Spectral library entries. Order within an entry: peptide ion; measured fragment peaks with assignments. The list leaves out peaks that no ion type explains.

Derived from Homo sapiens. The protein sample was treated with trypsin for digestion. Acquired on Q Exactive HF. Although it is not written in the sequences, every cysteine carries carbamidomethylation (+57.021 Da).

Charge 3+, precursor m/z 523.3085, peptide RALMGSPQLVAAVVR
143.118 6 int(VA-CO)
157.098 3 int(SP-CO)
158.092 6 y1-NH3
171.113 6 int(VA)
175.119 35 y1
185.092 3 int(SP)
185.165 10 int(LV-CO)
198.124 5 int(PQ-CO)
213.161 4 int(LV)
214.156 3 int(QL-CO)
226.119 48 int(PQ)
242.151 11 int(QL)
257.163 12 y2-NH3
274.188 5 y2
339.203 5 int(PQL)
355.236 3 int(LVAA)
356.231 3 y3-NH3
373.256 10 y3
444.294 37 y4
472.271 9 b4
515.331 100 y5
529.298 10 b5
588.330 17 a6
598.315 19 b6-H2O
614.400 69 y6
616.325 74 b6
727.484 41 y7
838.515 6 y8-NH3
841.436 59 b8
855.542 7 y8
954.522 15 b9
P(correct): 0.99